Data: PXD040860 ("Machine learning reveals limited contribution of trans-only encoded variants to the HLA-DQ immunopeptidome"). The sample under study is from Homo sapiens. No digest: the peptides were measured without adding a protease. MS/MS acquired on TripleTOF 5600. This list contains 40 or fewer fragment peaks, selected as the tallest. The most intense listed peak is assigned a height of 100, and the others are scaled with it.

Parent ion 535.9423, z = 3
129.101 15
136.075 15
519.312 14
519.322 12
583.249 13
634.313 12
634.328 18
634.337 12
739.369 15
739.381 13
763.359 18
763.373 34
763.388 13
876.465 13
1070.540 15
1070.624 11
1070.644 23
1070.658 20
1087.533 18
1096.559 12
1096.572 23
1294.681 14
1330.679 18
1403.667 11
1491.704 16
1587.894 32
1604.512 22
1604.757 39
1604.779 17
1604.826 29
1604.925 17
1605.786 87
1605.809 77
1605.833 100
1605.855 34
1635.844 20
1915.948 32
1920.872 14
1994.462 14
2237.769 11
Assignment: KFAYGYIEDLKCR
Estimated confidence: 0.99
Formula: C74H112N18O20S | Theoretical neutral mass: 1604.8021 Da | Error: +1.8 ppm | Explained intensity: 27% | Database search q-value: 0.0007 | Protein: Leukocyte elastase inhibitor (SERPINB1, P30740) | Taxon: Homo sapiens | Measured neutral mass: 1604.805 Da | Order not fixed by the main ion series: A3-Y4, G5-Y6, L10-R13
Annotation: 1605.833 is p | 763.373 is y6 | 1087.533 is b9 | 1330.679 is y11 | 739.369 is y12 2+ | 136.075 is imm. Y | 519.312 is y4 | 876.465 is y7 | 634.337 is y5 | 1096.559 is y9